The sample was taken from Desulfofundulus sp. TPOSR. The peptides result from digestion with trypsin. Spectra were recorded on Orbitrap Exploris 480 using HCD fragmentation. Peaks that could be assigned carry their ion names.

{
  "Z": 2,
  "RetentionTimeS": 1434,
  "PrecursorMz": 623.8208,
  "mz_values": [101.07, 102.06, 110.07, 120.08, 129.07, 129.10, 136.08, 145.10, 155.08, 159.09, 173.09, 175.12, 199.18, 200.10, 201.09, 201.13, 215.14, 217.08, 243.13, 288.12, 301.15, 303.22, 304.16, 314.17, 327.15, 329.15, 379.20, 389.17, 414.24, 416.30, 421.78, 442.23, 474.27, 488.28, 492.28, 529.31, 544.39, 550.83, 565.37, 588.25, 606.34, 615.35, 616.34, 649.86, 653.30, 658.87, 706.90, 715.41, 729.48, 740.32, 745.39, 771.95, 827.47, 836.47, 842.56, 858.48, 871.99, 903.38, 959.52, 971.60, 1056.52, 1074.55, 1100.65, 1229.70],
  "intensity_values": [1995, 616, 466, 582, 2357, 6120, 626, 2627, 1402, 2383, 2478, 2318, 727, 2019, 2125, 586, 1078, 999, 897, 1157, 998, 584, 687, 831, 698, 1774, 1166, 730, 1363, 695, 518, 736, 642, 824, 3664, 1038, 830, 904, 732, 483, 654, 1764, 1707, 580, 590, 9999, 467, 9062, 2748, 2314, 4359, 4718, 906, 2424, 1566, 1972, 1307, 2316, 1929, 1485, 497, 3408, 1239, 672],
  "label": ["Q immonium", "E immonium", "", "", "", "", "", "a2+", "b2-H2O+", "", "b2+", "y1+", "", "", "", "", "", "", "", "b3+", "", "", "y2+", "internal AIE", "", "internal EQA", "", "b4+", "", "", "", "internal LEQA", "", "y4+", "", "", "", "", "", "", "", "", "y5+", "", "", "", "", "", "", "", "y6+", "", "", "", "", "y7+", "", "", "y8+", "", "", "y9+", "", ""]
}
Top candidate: TADTLEQAIER (prob. 0.75) / TADTIEQAIER (prob. 0.20)
The sequence fits with Ile and with Leu.